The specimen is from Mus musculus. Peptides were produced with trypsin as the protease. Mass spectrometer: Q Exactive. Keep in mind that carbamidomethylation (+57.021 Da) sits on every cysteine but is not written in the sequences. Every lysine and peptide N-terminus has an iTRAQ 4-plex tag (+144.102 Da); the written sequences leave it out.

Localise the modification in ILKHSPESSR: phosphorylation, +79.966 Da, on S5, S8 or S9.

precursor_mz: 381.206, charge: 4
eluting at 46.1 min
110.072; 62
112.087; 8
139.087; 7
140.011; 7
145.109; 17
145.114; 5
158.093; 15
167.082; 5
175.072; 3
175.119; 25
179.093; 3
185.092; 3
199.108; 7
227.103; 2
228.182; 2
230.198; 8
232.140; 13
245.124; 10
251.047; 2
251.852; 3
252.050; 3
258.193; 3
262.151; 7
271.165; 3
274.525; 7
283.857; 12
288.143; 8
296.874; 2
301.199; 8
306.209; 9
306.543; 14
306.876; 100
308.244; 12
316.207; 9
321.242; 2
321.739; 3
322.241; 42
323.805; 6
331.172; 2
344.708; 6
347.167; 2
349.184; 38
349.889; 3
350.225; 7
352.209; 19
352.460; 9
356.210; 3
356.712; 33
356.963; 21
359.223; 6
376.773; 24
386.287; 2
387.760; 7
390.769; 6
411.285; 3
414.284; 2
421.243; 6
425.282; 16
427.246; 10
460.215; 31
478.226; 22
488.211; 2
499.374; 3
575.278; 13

The site is S5, and the peptide is written ILKHS(ph)PESSR. y3 at 349.184, y4 at 478.226 and y5 at 575.278 can be explained by S5 but not by S8. What is seen for y3 at 349.184, y4 at 478.226 and y5 at 575.278 fits S5 and does not fit S9.

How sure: 99%
Fragment annotation: 110.072 [H immonium], 112.087 [R-NH3 immonium], 145.109 [whole tag], 158.093 [y1-NH3], 175.072 [internal SS], 175.119 [y1], 199.108 [internal PE-CO], 227.103 [internal PE], 230.198 [a1], 245.124 [y2-NH3], 258.193 [b1], 262.151 [y2], 288.143 [y5++], 322.241 [b3++], 331.172 [y3-H2O], 349.184 [y3], 356.712 [precursor-H3PO4++++], 356.963 [precursor-H3PO4++++ iso1], 386.287 [internal LK], 390.769 [b4++], 425.282 [b5-H3PO4++], 460.215 [y4-H2O], 478.226 [y4], 575.278 [y5]